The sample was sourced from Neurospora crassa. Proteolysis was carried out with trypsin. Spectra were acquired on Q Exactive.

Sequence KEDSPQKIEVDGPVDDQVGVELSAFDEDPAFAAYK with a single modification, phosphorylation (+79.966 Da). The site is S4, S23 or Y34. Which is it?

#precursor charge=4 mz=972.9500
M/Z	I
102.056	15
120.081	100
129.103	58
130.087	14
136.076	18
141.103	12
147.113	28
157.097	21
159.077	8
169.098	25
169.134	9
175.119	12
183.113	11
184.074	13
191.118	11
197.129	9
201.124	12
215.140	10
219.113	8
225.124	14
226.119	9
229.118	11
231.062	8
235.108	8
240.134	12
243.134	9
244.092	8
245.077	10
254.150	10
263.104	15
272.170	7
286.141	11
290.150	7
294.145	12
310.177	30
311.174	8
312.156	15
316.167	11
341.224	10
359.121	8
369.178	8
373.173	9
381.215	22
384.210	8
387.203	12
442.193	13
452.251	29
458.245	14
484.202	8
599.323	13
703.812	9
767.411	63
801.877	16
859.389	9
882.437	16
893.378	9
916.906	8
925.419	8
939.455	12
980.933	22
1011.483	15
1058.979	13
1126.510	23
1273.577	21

The site is S4: KEDS(ph)PQKIEVDGPVDDQVGVELSAFDEDPAFAAYK. Modification at S4 explains b14^2 at 801.877, b17^2 at 980.933 and b19^2 at 1058.979; modification at S23 does not. The assignment to S4 agrees with y2 at 310.177, y4 at 452.251 and y7 at 767.411, while the assignment to Y34 does not.

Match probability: 99%
Assignments: 102.06 [Imm-E], 120.08 [Imm-F], 129.10 [y1-H2O], 130.09 [y1-NH3], 136.08 [Imm-Y], 141.10 [internal PA-CO], 147.11 [y1], 157.10 [internal VG], 159.08 [internal SA], 169.10 [internal PA], 169.13 [internal PV-CO], 183.11 [internal LS-H2O], 191.12 [internal AF-CO], 197.13 [internal PV], 201.12 [internal LS], 215.14 [internal IE-CO], 219.11 [internal AF], 225.12 [internal IE-H2O], 226.12 [internal PQ], 229.12 [internal EV], 231.06 [internal DD], 235.11 [internal AY], 240.13 [b2-H2O], 243.13 [internal IE], 244.09 [internal DQ], 245.08 [internal ED], 254.15 [internal GPV], 263.10 [internal FD], 286.14 [internal GVE], 290.15 [internal AFA], 310.18 [y2], 312.16 [internal PVD], 316.17 [internal PAF], 359.12 [internal DDQ], 369.18 [internal VDGP], 373.17 [b3], 381.22 [y3], 384.21 [y7^2], 387.20 [internal PAFA], 442.19 [b4-H3PO4], 452.25 [y4], 599.32 [y5], 703.81 [b12^2], 767.41 [y7], 801.88 [b14^2], 859.39 [b15^2], 882.44 [y8], 893.38 [b7], 916.91 [b16^2], 980.93 [b17^2], 1011.48 [y9], 1058.98 [b19^2], 1126.51 [y10], 1273.58 [y11]